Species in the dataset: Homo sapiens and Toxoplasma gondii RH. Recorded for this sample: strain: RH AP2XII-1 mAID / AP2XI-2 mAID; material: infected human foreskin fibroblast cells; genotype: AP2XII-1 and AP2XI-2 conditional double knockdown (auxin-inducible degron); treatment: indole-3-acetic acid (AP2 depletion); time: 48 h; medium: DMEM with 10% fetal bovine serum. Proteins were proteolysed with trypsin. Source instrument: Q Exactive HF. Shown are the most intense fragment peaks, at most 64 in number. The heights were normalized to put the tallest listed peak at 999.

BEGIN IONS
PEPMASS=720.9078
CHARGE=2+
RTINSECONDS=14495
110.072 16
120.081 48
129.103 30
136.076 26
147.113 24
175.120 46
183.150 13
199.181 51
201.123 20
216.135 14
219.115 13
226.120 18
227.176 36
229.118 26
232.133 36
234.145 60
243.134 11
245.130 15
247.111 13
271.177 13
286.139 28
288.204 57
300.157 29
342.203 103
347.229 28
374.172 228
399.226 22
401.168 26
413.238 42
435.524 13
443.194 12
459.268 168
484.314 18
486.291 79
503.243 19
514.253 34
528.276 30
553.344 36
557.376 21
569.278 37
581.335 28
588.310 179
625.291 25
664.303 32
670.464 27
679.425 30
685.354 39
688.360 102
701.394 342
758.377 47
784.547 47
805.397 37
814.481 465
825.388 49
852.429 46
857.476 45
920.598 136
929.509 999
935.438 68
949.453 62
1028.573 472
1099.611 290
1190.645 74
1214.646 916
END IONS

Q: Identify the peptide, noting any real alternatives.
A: LLDAVDLLEGNIR
Certainty: near certain
Alternatives: none close

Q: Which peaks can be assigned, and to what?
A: [(175.12, "y1"), (199.18, "a2"), (201.12, "internal-LD-CO"), (227.18, "b2"), (229.12, "internal-LD"), (243.13, "internal-LE"), (271.18, "y2-NH3"), (286.14, "internal-DAV"), (288.20, "y2"), (300.16, "internal-LDA"), (342.20, "b3"), (399.23, "y7-NH3 2+"), (401.17, "internal-DAVD"), (413.24, "b4"), (459.27, "y4"), (588.31, "y5"), (701.39, "y6"), (814.48, "y7"), (929.51, "y8"), (1028.57, "y9"), (1099.61, "y10"), (1214.65, "y11")]

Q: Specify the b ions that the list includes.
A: b2, b3 and b4.

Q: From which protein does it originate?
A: Uncharacterized protein (BN1205_103080, B6KFT9, Toxoplasma gondii), residues 352 to 364.